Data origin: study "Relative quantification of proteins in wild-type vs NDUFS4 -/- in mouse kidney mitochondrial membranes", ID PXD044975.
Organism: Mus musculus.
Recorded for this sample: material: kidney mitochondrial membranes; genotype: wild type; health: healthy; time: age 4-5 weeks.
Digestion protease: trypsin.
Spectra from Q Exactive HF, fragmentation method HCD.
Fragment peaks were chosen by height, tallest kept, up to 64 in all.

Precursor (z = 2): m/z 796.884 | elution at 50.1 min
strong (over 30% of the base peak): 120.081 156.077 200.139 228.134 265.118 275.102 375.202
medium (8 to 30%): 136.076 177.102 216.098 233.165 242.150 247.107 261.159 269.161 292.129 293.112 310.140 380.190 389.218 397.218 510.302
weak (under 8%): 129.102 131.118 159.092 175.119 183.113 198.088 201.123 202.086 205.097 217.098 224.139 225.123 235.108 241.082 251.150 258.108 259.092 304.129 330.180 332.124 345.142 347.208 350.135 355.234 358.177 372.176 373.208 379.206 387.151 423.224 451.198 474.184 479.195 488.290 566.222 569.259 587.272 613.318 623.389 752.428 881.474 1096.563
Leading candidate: EYGFSQEEILQLH
Probability correct: 99%
Elemental formula: C72H105N17O24; Calculated monoisotopic mass: 1591.7518 Da; Backbone bonds with an ion: 10 of 12; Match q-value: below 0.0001; Protein: Alpha-methylacyl-CoA racemase (Amacr, O09174); Observed mass: 1591.753 Da; Peptide ends: one end was not made by the enzyme
Fragment ions: 120.081 [immonium F]; 156.077 [y1]; 265.118 [a2]; 275.102 [b2-H2O]; 242.150 [internal LQ]; 292.129 [internal GFS]; 269.161 [y2]; 293.112 [b2]; 136.076 [immonium Y]; 510.302 [y4]; 177.102 [internal GF-CO]; 380.190 [y3-NH3]; 397.218 [y3]; 216.098 [internal SQ]; 350.135 [b3]; 881.474 [y7]; 379.206 [y3-H2O]; 1096.563 [y9]; 623.389 [y5]; 752.428 [y6]; 355.234 [internal ILQ]; 332.124 [b3-H2O]; 258.108 [internal QE]; 345.142 [internal SQE]; 251.150 [y2-H2O]; 474.184 [internal SQEE]; 241.082 [internal EE-H2O]; 387.151 [internal QEE]; 217.098 [internal FS-H2O]; 372.176 [internal EEI]; 566.222 [b5-H2O]; 259.092 [internal EE]; 235.108 [internal FS]; 613.318 [y10-H2O^2+]; 479.195 [b4-H2O]; 205.097 [internal GF]; 198.088 [internal SQ-H2O]